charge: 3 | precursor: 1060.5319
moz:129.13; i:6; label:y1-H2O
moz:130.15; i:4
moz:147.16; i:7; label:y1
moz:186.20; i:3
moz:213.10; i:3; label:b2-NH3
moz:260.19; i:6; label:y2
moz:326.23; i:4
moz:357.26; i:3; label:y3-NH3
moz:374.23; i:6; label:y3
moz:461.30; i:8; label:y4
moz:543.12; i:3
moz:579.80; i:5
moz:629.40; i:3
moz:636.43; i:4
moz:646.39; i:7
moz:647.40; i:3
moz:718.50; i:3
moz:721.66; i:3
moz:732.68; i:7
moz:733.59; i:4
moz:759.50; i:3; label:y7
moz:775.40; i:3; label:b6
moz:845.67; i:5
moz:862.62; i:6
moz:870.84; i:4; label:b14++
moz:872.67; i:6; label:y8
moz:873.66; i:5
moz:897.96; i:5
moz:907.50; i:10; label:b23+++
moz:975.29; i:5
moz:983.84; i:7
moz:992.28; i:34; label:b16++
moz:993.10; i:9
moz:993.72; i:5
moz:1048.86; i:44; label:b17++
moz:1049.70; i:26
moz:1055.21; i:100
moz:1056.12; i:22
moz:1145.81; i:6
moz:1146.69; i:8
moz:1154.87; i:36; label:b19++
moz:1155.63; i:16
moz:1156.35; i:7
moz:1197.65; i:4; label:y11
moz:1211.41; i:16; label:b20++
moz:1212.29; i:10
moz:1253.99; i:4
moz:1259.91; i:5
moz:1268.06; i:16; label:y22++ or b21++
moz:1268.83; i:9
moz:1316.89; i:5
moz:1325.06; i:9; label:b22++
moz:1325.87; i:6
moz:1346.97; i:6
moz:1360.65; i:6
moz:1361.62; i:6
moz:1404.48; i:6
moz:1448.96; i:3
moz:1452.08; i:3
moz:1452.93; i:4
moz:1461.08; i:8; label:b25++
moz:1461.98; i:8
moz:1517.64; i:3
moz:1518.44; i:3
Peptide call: QTMERERQQFEGYGLEIPDILNASNLK [near certain, 99%]
Mods: none | Monoisotopic mass: 3178.5717 Da | Mass error: +0.7 ppm | Explained intensity: 38% | Cleavages seen: 11 of 26 | Protein: Translation machinery-associated protein 16 (TMA16, Q96EY4) | Protein's organism: Homo sapiens | Observed mass: 3178.574 Da | Order taken from the database: Q1-E6, R7-G14, L15-E16, P18-D19, L21-N22

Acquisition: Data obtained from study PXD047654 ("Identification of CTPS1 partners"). Sample organism: Homo sapiens. Experimental condition: strain: HEK293T; material: cells; extract: GFP-Trap immunoprecipitate, on-bead tryptic digest. Proteins were proteolysed with trypsin. Spectra were recorded on Orbitrap Fusion using HCD fragmentation. Fragments were measured at unit resolution, so match them within 0.5 m/z.